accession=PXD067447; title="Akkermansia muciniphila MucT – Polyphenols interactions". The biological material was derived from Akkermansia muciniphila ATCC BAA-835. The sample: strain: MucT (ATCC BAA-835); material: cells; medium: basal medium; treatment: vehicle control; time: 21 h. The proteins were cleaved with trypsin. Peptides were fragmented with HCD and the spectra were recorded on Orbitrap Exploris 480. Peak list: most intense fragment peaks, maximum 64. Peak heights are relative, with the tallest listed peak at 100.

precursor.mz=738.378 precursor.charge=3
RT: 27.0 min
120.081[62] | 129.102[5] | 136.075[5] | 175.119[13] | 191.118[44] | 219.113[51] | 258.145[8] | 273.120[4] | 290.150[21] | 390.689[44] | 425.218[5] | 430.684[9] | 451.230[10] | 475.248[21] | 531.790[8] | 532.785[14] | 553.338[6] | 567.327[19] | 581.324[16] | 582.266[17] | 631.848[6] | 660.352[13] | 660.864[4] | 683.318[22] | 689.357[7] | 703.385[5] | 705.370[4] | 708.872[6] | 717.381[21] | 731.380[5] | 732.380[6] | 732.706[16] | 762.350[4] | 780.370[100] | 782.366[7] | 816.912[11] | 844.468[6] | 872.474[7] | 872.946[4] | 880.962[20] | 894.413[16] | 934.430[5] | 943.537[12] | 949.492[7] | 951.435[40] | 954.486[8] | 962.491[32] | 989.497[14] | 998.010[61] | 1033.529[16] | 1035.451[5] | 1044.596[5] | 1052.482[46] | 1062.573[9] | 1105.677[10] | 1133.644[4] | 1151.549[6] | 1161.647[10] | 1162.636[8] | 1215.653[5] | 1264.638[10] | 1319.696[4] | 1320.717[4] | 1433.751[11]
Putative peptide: FAAYKRPDLVTGNPTMFER - firm
Modifications: none
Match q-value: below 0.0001
Source protein: Alpha-glucan phosphorylase (Amuc_0235, B2UMC9)
Location: 358-376
Protein's organism: Akkermansia muciniphila
Order not fixed by the main ion series: R6-D8, F17-E18
Interpreted peaks:
* 120.081 = imm(F)
* 136.075 = imm(Y)
* 175.119 = y1
* 191.118 = a2
* 219.113 = b2
* 258.145 = VTG internal
* 273.120 = TGN internal
* 290.150 = b3
* 390.689 = y6²⁺
* 451.230 = y3
* 475.248 = b8²⁺
* 531.790 = b9²⁺
* 581.324 = b10²⁺
* 582.266 = y4
* 631.848 = b11²⁺
* 683.318 = y5
* 689.357 = y18³⁺
* 708.872 = b13-NH3²⁺
* 717.381 = b13²⁺
* 732.380 = precursor-H2O³⁺
* 732.706 = precursor-NH3³⁺
* 780.370 = y6
* 816.912 = y14²⁺
* 872.946 = b16-H2O²⁺
* 880.962 = y15²⁺
* 894.413 = y7
* 949.492 = b8
* 951.435 = y8
* 962.491 = y16²⁺
* 989.497 = y17-NH3²⁺
* 998.010 = y17²⁺
* 1033.529 = y18²⁺
* 1035.451 = y9-NH3
* 1052.482 = y9
* 1062.573 = b9
* 1133.644 = a10
* 1151.549 = y10
* 1161.647 = b10
* 1264.638 = y11
* 1433.751 = b13